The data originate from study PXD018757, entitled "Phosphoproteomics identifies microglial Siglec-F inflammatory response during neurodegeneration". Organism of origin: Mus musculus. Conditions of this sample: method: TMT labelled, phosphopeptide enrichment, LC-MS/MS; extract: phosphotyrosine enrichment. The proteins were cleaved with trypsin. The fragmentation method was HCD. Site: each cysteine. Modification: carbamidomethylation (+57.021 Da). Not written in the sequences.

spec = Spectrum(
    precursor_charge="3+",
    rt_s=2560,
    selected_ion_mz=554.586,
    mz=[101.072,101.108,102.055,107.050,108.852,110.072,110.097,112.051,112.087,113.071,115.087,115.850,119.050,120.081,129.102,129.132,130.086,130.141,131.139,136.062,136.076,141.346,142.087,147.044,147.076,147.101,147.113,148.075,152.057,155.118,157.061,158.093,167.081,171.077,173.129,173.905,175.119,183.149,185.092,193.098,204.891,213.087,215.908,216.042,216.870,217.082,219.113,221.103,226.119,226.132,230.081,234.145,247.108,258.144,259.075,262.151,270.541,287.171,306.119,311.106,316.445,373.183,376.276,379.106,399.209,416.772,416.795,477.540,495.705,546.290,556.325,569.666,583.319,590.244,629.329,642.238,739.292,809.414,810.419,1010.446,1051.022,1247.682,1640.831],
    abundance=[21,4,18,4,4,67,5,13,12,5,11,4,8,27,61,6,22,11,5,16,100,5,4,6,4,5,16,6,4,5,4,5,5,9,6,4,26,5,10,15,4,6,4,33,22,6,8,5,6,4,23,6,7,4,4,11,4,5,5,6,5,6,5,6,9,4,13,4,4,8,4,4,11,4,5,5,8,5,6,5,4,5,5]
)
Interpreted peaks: 175.119 -> y1, 262.151 -> y2, 399.209 -> y3, 642.238 -> y4, 739.292 -> y5, 217.082 -> b2, 373.183 -> b3, 583.319 -> b5, 809.414 -> b7, 158.093 -> y1-NH3, 102.055 -> imm E, 110.072 -> imm H, 112.087 -> imm R-NH3, 136.076 -> imm Y, 216.042 -> imm Y(ph)
Rank 1: TDRPLPENPY[Phospho]HSR
Est. probability: 0.99
Molecular formula: C68H105N22O25P | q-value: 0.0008 | Species: Mus musculus | Order taken from the database: T1-D2, P4-L5, P6-E7